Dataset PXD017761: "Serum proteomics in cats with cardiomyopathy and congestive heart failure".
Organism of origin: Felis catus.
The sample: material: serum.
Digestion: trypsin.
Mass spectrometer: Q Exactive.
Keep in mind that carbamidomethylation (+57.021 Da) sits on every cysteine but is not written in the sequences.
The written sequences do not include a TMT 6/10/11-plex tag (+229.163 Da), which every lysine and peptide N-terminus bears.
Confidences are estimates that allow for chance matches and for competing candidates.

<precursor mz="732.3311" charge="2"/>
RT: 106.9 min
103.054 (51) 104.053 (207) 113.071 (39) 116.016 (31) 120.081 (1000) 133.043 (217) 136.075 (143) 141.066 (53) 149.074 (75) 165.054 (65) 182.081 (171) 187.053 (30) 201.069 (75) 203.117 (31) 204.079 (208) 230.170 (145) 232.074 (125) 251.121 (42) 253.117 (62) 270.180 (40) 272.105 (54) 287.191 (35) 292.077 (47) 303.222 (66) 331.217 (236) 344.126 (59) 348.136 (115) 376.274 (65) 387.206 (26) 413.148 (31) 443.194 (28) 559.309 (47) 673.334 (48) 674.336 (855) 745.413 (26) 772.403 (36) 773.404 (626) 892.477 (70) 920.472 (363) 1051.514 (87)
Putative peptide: TPMDVFMCAY (99%)
Modified residues: only the fixed ones | Theoretical neutral mass: 1462.6498 Da | Precursor error: -1.4 ppm | Bond coverage: 8 of 9 | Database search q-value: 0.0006 | Protein match: Vitamin D-binding protein (GC, A0ABI7XRM3) | Position in protein: 304-313 | Protein's organism: Felis catus | Peptide ends: one end was not made by the enzyme | Stretches of unproven order: P2-M3
Fragment assignments: Imm-M (104.05); Imm-F (120.08); Imm-C(cam) (133.04); Imm-Y (136.08); y1 (182.08); int CA-28 (204.08); intact tag (230.17); int CA (232.07); y2 (253.12); int MC (292.08); a1 (303.22); b1 (331.22); int PMD (344.13); y3 (413.15); int PMDV (443.19); b3 (559.31); b4 (674.34); a5 (745.41); b5 (773.40); a6 (892.48); b6 (920.47); b7 (1051.51)